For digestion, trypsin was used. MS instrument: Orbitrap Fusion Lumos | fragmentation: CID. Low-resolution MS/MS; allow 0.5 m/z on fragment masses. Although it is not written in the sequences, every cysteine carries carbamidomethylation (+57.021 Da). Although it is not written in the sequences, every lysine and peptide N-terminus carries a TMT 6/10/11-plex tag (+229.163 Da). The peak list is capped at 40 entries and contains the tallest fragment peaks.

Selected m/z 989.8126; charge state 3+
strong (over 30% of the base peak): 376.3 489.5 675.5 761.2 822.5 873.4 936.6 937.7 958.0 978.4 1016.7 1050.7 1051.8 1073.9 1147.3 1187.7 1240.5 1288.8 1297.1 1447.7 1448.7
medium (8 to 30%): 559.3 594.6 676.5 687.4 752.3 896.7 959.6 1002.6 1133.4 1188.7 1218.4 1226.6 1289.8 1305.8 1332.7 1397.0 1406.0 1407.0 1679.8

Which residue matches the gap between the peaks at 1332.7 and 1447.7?
Here the gap is 115.0, a match for aspartate (D) with its residue mass of 115.0.

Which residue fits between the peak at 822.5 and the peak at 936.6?
A difference of 114.1 is observed; it matches asparagine (N), residue mass 114.0.

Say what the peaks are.
376.3 y1, 489.5 y2, 559.3 b3, 594.6 y7^2, 675.5 y3, 676.5 y3 13C, 687.4 b5, 761.2 y18^3 or y10^2, 822.5 y4, 873.4 b7, 896.7 y13^2, 936.6 y5, 959.6 b17^2, 1002.6 b8, 1016.7 b18^2, 1050.7 y6, 1051.8 y6 13C, 1073.9 b19^2, 1147.3 b20^2, 1187.7 y7, 1188.7 y7 13C, 1288.8 y8, 1289.8 y8 13C, 1332.7 b12, 1447.7 b13, 1448.7 b13 13C, 1679.8 b15

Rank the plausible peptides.
EAEGAGEESSGVDTMTHNNFWLK
Match probability: 0.99

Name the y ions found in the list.
y1, y2, y3, y4, y5, y6, y7, y8 and y13.